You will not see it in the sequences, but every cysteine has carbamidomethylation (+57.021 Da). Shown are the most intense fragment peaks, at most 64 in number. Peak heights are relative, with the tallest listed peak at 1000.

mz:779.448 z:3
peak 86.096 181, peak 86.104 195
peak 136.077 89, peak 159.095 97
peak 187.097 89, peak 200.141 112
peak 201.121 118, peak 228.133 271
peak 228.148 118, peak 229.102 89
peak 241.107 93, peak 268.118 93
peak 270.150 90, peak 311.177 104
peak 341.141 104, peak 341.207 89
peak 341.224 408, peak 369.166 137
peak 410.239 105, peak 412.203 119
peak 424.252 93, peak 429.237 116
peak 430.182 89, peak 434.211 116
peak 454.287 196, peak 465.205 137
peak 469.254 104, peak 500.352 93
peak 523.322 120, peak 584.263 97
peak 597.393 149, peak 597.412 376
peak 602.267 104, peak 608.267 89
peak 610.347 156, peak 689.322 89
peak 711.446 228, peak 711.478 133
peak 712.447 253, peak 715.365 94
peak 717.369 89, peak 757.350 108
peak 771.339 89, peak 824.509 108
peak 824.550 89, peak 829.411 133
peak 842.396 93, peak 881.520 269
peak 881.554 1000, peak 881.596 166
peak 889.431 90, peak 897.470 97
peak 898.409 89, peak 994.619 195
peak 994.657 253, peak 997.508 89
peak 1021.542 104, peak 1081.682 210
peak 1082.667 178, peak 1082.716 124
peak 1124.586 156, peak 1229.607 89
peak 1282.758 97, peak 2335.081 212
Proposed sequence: INLLSLSDAQSLSLGINPVLLR - 90%
Chemical formula: C104H182N28O32; Calculated monoisotopic mass: 2335.3475 Da; Explained intensity: 36%; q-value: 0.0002; From protein: Probable iron chelatin transport system permease protein HP_0889 (HP_0889, O05731); Position in protein: 211-232; Organism: Helicobacter pylori; Stretches of unproven order: I1-N2, L4-L12, V19-R22
Assigned peaks: 86.10 -> imm(L/I), 200.14 -> a2, 228.13 -> b2, 341.22 -> b3, 500.35 -> y4, 523.32 -> b5-H2O, 597.41 -> y5, 711.45 -> y6, 824.55 -> y7, 881.55 -> y8, 994.66 -> y9, 1081.68 -> y10, 1124.59 -> b11-H2O

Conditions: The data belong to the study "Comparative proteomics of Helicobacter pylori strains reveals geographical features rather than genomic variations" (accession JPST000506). The protease here was trypsin.